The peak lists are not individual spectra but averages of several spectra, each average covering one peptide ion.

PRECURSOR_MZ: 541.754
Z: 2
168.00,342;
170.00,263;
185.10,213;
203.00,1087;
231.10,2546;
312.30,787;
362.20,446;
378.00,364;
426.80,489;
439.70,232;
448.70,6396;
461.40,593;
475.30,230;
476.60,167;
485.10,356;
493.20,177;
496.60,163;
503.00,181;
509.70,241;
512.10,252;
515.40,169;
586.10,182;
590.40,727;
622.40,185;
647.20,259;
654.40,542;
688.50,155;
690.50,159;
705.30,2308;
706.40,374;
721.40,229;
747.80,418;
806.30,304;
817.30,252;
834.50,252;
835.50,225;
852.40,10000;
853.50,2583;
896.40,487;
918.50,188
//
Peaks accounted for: 362.20 is y3 +NTK | 461.40 is y4 +V | 590.40 is y5 +E | 705.30 is y6 +D | 852.40 is y7 +F | 426.80 is y7^2 | 231.10 is b2 +TE | 493.20 is b4 +FD | 721.40 is b6 +EV | 834.50 is y7-H2O | 475.30 is b4-H2O | 817.30 is b7-H2O | 203.00 is a2 | 706.40 is y6 isotope | 853.50 is y7 isotope
Plausible peptides:
#1 TEFDEVNTK, probability 99%
Molecular formula: C46H71N11O19 | Theoretical neutral mass: 1081.4928 Da | Matched intensity: 63% | Bond coverage: 5 of 8 | Taxon: Schizosaccharomyces pombe | Order taken from the database: T1-E2, N7-K9

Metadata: The analysed material came from Schizosaccharomyces pombe. The fragmentation method was CID. Fragments were measured at unit resolution, so match them within 0.5 m/z.